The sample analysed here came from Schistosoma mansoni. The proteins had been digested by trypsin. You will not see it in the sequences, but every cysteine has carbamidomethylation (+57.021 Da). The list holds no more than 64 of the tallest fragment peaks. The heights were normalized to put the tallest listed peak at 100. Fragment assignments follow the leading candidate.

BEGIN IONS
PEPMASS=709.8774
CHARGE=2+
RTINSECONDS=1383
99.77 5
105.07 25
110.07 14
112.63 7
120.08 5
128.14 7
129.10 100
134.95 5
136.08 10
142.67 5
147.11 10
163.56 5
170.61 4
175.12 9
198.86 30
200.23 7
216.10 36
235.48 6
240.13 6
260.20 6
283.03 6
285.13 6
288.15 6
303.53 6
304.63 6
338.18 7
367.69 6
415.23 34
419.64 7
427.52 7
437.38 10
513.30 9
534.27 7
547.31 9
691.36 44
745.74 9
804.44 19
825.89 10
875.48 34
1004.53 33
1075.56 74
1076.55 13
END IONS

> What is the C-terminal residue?
Lysine, i.e. K.

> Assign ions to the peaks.
129.10 -> y1-H2O, 1075.56 -> y11, 691.36 -> y7, 216.10 -> b2, 415.23 -> b4, 875.48 -> y9, 1004.53 -> y10, 804.44 -> y8, 147.11 -> y1, 547.31 -> y5, 260.20 -> y2

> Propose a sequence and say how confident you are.
SQKAEAIGSEGTIK, probability 0.99

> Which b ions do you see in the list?
b2 and b4.